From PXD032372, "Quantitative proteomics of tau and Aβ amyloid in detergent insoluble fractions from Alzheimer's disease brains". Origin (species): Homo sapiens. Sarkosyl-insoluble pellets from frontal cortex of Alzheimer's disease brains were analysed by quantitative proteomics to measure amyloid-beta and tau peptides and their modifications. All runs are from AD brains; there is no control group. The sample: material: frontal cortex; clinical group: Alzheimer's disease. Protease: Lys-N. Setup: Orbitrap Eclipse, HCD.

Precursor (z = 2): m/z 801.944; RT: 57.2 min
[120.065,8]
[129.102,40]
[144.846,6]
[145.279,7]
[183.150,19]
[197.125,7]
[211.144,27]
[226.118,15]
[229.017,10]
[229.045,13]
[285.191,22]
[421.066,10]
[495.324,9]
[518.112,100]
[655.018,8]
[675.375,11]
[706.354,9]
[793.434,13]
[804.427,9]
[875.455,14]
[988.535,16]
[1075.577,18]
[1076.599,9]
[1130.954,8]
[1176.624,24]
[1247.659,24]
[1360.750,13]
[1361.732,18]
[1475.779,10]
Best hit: KNLATSLAELRTASQ
Confidence: confident, 99%
Mods: none
Bonds covered: 8 of 14
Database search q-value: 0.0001
Protein match: Talin-2 (TLN2, Q9Y4G6)
Location: 1027-1041
Organism: Homo sapiens
Order not fixed by the main ion series: K1-N2, L10-Q15
Explained peaks:
| m/z | ion |
|---|---|
| 226.118 | b2-17 |
| 675.375 | y6 |
| 793.434 | p-17^2 |
| 804.427 | y7 |
| 875.455 | y8 |
| 988.535 | y9 |
| 1075.577 | y10 |
| 1176.624 | y11 |
| 1247.659 | y12 |
| 1360.750 | y13 |